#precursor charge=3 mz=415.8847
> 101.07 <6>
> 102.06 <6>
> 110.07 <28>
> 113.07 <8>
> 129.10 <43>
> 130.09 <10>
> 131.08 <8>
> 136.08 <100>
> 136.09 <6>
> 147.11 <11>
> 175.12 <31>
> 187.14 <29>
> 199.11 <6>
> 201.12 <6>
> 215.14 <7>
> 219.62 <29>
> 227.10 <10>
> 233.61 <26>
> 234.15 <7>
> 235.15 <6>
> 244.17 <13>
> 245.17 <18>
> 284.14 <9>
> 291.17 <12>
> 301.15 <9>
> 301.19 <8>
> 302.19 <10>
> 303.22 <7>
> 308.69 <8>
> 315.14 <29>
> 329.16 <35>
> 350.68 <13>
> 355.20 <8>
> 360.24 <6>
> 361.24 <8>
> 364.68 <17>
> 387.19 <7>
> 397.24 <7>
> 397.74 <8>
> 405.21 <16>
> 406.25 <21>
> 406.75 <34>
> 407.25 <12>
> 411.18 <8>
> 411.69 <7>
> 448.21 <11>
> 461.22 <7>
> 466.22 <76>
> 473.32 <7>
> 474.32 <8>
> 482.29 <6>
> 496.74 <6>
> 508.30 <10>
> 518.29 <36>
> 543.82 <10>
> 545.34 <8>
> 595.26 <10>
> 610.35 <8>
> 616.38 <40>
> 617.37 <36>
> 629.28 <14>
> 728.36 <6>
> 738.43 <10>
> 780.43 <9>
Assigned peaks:
m/z 147.11: y1
m/z 234.15: y2
m/z 291.17: y3
m/z 405.21: y4
m/z 518.29: y5
m/z 617.37: y6
m/z 780.43: y7
m/z 329.16: b3
m/z 466.22: b4
m/z 233.61: b4^2
m/z 629.28: b5
m/z 315.14: b5^2
m/z 728.36: b6
m/z 364.68: b6^2
m/z 129.10: y1-18
m/z 130.09: y1-17
m/z 448.21: b4-18
m/z 110.07: imm(H)
m/z 136.08: imm(Y)
Best hit: RGDHYVLNGSK [confident]
Formula: C53H84N18O17; Calculated monoisotopic mass: 1244.6262 Da; Share of listed intensity explained: 51%; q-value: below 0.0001; From protein: Acyl-CoA dehydrogenase (DEACI_1116, A0A8S0VW80); Species: Acididesulfobacillus acetoxydans; Measured neutral mass: 1244.632 Da

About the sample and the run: Sample source (organism): Acididesulfobacillus acetoxydans. Sample details: strain: DSM 29876; material: cells; medium: anoxic basal medium with glycerol and yeast extract; time: mid-exponential phase; treatment: nitrate as electron acceptor (20 mM nitrate). Digestion protease: trypsin. Instrument = Orbitrap Exploris 480; fragmentation = HCD.